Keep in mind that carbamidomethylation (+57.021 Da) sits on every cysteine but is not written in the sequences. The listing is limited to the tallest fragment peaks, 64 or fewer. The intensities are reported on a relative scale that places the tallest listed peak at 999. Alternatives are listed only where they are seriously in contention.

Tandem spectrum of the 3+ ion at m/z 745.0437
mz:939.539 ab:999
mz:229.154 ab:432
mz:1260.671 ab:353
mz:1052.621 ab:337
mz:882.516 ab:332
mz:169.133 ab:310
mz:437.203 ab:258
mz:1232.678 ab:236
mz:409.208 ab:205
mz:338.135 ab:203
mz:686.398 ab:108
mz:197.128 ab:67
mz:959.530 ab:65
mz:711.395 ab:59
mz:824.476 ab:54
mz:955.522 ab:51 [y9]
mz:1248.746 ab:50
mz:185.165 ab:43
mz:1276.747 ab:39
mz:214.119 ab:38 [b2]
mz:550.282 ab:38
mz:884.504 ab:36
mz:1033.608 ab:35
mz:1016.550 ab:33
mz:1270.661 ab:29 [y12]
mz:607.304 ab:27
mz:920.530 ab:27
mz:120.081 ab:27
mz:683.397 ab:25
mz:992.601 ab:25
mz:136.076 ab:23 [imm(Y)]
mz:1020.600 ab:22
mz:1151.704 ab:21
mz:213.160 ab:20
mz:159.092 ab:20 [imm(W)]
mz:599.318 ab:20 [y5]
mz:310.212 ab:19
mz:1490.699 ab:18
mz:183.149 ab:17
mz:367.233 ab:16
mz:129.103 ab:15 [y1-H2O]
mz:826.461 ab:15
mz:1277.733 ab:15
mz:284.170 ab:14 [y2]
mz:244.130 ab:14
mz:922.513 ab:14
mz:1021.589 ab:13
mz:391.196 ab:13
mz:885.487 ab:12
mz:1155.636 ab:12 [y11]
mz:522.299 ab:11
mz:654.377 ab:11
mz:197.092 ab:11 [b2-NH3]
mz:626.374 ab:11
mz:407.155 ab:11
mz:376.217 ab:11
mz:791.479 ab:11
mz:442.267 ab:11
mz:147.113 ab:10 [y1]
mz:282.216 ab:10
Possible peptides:
- VNYEVATWDSIATALSLN(deam)HK, highly likely
Molecular formula: C100H153N25O33; Share of listed intensity explained: 5%; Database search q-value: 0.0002

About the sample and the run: Sample species: Homo sapiens. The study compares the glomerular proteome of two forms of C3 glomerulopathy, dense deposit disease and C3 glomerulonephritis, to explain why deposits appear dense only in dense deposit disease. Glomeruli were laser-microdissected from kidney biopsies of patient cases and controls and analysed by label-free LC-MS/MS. Recorded for this sample: material: laser-microdissected glomeruli (FFPE kidney biopsy). The proteins had been digested by trypsin.